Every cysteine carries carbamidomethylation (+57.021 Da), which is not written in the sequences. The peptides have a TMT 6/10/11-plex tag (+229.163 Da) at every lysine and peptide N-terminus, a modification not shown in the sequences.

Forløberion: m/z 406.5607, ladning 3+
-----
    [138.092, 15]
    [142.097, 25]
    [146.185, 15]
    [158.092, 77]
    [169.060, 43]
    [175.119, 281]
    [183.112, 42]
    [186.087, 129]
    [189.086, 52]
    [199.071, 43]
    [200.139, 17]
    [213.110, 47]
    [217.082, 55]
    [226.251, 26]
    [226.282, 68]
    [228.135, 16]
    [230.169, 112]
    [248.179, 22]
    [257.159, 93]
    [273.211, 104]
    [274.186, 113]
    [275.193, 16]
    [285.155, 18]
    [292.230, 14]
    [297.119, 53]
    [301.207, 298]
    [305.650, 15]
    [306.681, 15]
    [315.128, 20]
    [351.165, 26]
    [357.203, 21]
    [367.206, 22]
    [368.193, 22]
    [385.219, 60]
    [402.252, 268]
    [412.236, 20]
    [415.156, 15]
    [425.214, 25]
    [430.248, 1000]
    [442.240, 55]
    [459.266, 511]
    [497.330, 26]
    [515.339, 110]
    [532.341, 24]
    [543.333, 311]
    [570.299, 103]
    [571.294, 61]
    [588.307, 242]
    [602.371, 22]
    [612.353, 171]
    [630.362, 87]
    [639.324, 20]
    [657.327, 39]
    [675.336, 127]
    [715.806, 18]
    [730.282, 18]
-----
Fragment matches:
  175.119 y1 +R
  274.186 y2 +V
  459.266 y4 +GQ
  588.307 y5 +E
  675.336 y6 +S
  301.207 b1 +A
  430.248 b2 +E
  543.333 b3 +L
  630.362 b4 +S
  158.092 y1-17
  257.159 y2-17
  385.219 y3-17
  442.240 y4-17
  570.299 y5-18
  657.327 y6-18
  412.236 b2-18
  612.353 b4-18
  273.211 a1
  515.339 a3
  602.371 a4
  186.087 int. GQ
  189.086 int. SE-28
  199.071 int. SE-18
  200.139 int. QV-28
  217.082 int. SE
  228.135 int. QV
  285.155 int. GQV
  297.119 int. EGQ-18
  315.128 int. EGQ
  230.169 tag ion
Top candidate: AELSEGQVR
Posterior probability: 99%
Chemical formula: C48[13C]4H89N14[15N]O18
Precursor error: -1.0 ppm
Cleavages seen: 7 of 8
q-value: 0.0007
Neutral mass: 1216.660 Da

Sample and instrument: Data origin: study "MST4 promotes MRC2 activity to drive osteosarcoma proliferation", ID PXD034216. The biological source of the sample is Homo sapiens. Proteins were cut into peptides with trypsin. MS/MS on Orbitrap Fusion, fragmentation by HCD.